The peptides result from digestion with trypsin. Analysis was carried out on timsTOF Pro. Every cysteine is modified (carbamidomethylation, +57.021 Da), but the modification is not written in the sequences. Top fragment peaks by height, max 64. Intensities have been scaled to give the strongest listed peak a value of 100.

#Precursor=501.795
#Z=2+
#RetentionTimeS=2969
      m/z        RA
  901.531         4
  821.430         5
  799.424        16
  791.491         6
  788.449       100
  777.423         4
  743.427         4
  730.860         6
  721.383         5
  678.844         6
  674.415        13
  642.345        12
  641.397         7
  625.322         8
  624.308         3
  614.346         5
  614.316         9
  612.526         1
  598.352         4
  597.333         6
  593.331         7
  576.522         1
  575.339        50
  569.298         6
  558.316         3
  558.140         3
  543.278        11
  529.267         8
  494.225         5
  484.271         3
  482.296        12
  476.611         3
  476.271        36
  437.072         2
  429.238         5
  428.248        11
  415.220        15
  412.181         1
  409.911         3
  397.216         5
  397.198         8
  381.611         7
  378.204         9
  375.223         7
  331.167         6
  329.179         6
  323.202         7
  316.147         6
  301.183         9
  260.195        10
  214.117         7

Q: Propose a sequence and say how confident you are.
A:
* TLNVVTDLK (confidence 99%)

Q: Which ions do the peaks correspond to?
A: 214.117: internal-NV | 260.195: y2 | 301.183: a3 | 316.147: internal-VTD | 329.179: b3 | 375.223: y3 | 415.220: internal-VVTD | 428.248: b4 | 476.271: y4 | 558.316: y5-NH3 | 575.339: y5 | 674.415: y6 | 788.449: y7 | 901.531: y8